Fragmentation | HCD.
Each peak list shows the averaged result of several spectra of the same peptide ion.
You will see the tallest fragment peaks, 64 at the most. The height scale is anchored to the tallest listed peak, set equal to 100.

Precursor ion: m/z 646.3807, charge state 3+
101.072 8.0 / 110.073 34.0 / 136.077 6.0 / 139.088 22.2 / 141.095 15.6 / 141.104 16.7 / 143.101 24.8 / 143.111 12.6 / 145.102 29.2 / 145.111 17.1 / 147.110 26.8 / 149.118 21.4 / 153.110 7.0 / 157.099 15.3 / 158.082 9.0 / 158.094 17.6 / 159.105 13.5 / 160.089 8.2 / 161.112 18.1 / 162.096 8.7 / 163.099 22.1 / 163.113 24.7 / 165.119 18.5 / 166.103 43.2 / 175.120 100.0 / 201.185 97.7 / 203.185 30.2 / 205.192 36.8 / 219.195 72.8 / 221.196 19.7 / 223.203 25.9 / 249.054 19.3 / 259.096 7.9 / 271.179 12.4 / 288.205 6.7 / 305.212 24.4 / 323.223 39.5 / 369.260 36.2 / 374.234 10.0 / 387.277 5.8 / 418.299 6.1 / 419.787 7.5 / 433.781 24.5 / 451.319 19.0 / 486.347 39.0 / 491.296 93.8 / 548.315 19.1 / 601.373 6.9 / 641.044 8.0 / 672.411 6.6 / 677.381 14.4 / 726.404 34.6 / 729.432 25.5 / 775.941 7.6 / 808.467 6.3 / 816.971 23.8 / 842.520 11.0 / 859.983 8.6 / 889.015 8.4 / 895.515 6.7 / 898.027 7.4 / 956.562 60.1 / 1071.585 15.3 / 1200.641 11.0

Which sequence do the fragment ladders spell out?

In neutral form, the 3+ precursor at m/z 646.3807 has a mass of 1936.120 Da.

Start at 19.018 (water plus a proton) and follow the y series from the C-terminus:
y1 175.120: +156.102 = R
y2 288.205: +113.085 = L/I
y3 387.277: +99.072 = V
y4 486.347: +99.070 = V
y5 601.373: +115.026 = D
y6 672.411: +71.038 = A
y7 729.432: +57.021 = G
y8 842.520: +113.088 = L/I
y9 956.562: +114.042 = N
y10 1071.585: +115.023 = a mass that would fit D
y11 1200.641: +129.056 = E
From the last y ion up to MH+: 736.49 = K(+304.21) with the terminal +304.21

Partial sequence: [iTRAQ8plex]-K[iTRAQ8plex]E[115.023]NLGADVVLR. I and L are not distinguished.

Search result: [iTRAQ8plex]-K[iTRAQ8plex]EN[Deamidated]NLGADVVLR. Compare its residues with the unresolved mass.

115.023 Da is N[Deamidated], whose residues add up to 115.027.
The whole peptide comes to 1936.120 Da, against 1936.120 measured.

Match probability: 0.99
Fragment annotation:
175.120	y_1
288.205	y_2
387.277	y_3
486.347	y_4
601.373	y_5
672.411	y_6
729.432	y_7
842.520	y_8
956.562	y_9
1071.585	y_10
1200.641	y_11
369.260	b_1^2+
433.781	b_2^2+
491.296	b_3^2+
548.315	b_4^2+
726.404	b_8^2+
775.941	b_9^2+
158.094	y_1-NH3
271.179	y_2-NH3
816.971	b_10-NH3^2+
305.212	cleaved tag